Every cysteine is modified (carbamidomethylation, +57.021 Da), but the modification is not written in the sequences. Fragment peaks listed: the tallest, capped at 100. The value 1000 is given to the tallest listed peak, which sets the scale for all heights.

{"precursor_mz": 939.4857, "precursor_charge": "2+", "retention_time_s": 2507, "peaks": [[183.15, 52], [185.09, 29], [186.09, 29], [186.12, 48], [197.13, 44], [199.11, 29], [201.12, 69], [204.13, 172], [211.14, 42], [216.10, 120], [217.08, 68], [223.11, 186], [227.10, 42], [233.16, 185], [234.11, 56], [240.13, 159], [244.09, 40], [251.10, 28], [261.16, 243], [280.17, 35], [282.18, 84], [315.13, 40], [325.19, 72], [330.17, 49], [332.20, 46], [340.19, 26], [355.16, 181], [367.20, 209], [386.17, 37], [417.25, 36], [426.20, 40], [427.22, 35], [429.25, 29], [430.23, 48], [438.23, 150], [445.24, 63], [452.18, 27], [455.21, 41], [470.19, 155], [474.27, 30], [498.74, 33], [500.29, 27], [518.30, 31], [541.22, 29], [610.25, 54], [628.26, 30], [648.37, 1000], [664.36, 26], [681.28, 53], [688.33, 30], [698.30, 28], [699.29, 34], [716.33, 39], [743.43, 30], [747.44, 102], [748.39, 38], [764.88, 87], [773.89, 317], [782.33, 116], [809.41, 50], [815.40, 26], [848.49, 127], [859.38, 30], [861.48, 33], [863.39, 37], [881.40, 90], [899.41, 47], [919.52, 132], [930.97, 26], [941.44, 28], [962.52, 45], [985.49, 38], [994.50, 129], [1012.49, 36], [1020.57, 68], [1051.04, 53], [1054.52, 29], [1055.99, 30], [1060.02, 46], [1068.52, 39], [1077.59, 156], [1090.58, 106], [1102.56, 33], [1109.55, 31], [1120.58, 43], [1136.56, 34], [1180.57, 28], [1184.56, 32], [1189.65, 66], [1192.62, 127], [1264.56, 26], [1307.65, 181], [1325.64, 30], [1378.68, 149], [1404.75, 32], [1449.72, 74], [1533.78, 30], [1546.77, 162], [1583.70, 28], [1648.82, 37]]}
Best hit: LFAPAADDGTATVPLAYGK [0.99]
PTMs: none; Molecular formula: C86H132N20O27; Mass error: -0.1 ppm; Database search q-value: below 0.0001; Species: Chaetomium thermophilum; Residues whose order the peaks leave open: L1-F2, P14-L15, G18-K19
Fragment assignments:
| m/z | ion |
|---|---|
| 204.13 | y2 |
| 367.20 | y3 |
| 438.23 | y4 |
| 648.37 | y6 |
| 747.44 | y7 |
| 848.49 | y8 |
| 919.52 | y9 |
| 1020.57 | y10 |
| 1077.59 | y11 |
| 1192.62 | y12 |
| 1307.65 | y13 |
| 1378.68 | y14 |
| 1449.72 | y15 |
| 1546.77 | y16 |
| 773.89 | y16²⁺ |
| 809.41 | y17²⁺ |
| 261.16 | b2 |
| 332.20 | b3 |
| 429.25 | b4 |
| 500.29 | b5 |
| 186.12 | y2-H2O |
| 764.88 | y16-H2O²⁺ |
| 941.44 | b10-H2O |
| 233.16 | a2 |
| 930.97 | prec-NH3²⁺ |
| 183.15 | PL-CO internal |
| 197.13 | VP internal |
| 201.12 | TV internal |
| 211.14 | PL internal |
| 240.13 | APA internal |
| 282.18 | PLA internal |
| 355.16 | PAAD internal |
| 445.24 | PLAY internal |
| 470.19 | PAADD internal |

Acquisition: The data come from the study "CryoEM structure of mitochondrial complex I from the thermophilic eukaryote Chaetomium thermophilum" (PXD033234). This one is from Thermochaetoides thermophila. Mitochondrial complex I was purified from the thermophilic fungus Chaetomium thermophilum for a cryo-EM structure study. A single proteomic run checks the protein composition of the purified complex. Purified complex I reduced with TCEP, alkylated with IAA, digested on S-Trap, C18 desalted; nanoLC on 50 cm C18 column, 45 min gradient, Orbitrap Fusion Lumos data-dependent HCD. Digested with trypsin. The mass spectrometer used was Orbitrap Fusion Lumos, with HCD as the fragmentation method.